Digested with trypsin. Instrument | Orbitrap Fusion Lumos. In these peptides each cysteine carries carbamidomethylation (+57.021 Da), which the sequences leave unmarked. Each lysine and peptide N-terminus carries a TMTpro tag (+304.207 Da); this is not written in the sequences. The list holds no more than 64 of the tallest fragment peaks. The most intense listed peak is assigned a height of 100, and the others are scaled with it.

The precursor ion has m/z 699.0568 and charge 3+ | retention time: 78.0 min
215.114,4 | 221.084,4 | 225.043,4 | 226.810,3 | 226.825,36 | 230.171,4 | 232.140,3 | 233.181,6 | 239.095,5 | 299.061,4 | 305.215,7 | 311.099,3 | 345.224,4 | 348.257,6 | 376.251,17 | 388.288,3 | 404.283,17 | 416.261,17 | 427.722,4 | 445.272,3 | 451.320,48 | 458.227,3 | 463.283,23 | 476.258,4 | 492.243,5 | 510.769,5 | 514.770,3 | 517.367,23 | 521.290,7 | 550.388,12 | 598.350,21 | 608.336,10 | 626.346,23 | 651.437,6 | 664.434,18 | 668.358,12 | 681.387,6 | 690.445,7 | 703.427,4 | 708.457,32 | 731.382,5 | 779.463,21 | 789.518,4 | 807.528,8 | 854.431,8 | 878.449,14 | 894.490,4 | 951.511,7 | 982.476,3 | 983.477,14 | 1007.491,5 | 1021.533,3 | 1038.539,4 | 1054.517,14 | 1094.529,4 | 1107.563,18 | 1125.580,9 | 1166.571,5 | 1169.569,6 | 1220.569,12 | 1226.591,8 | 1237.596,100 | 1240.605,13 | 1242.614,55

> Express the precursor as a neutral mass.
That works out to 2094.149 Da: (m/z − 1.00728) × 3.

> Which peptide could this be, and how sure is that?
VLFDN(deam)GSSYVGTVK, 99%

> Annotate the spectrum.
- y1 +K, 451.320
- y2 +V, 550.388
- y3 +T, 651.437
- y4 +G, 708.457
- y5 +V, 807.528
- b1 +V, 404.283
- b2 +L, 517.367
- b3 +F, 664.434
- b4 +D, 779.463
- b5 +N(deam), 894.490
- b6 +G, 951.511
- b7 +S, 1038.539
- b8 +S, 1125.580
- y4-H2O, 690.445
- y5-H2O, 789.518
- b8-H2O, 1107.563
- tag ion, 305.215

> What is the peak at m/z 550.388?
m/z 550.388 represents y2, namely the last 2 residues (VK), charge 1+.

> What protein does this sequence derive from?
Bdellovibrio beta-sandwich domain-containing protein (Bd1045, Q6MP23), residues 213 to 226.